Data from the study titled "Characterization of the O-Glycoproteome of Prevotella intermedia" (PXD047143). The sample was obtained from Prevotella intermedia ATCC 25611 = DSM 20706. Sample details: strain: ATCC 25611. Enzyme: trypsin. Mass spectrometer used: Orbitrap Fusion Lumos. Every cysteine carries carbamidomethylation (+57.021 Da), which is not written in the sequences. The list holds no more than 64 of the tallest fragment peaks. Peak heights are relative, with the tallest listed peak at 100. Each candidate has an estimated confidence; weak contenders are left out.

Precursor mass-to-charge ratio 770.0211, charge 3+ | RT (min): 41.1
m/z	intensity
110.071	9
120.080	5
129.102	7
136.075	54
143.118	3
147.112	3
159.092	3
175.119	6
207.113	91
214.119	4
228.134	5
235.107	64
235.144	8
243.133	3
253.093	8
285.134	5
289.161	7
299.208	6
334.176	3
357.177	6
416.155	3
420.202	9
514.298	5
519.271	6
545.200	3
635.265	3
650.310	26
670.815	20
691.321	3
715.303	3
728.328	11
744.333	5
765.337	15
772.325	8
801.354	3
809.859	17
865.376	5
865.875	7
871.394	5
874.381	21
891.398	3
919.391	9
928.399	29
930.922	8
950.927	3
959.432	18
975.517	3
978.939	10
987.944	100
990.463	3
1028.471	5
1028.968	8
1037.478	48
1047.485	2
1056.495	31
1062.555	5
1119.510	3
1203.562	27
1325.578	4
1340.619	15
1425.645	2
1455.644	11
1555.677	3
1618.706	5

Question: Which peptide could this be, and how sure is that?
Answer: AYVGGIEYDHFKYDMVMGGR (99%)

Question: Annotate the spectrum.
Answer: 110.071: imm. H, 120.080: imm. F, 136.075: imm. Y, 175.119: y1, 207.113: a2, 214.119: int. VGG, 228.134: int. GGI, 235.107: b2, 243.133: int. IE, 253.093: int. DH, 285.134: int. HF, 289.161: y3, 334.176: b3, 357.177: int. GGIE, 416.155: int. YDH, 420.202: y4, 519.271: y5, 545.200: int. EYDH, 650.310: y6, 670.815: y11++, 728.328: y12++, 765.337: y7, 809.859: y13++, 865.376: y14-H2O++, 865.875: y14-NH3++, 874.381: y14++, 928.399: y8, 930.922: y15++, 950.927: y16-NH3++, 959.432: y16++, 978.939: y17-H2O++, 987.944: y17++, 1028.471: y18-H2O++, 1028.968: y18-NH3++, 1037.478: y18++, 1056.495: y9, 1203.562: y10, 1340.619: y11, 1455.644: y12, 1618.706: y13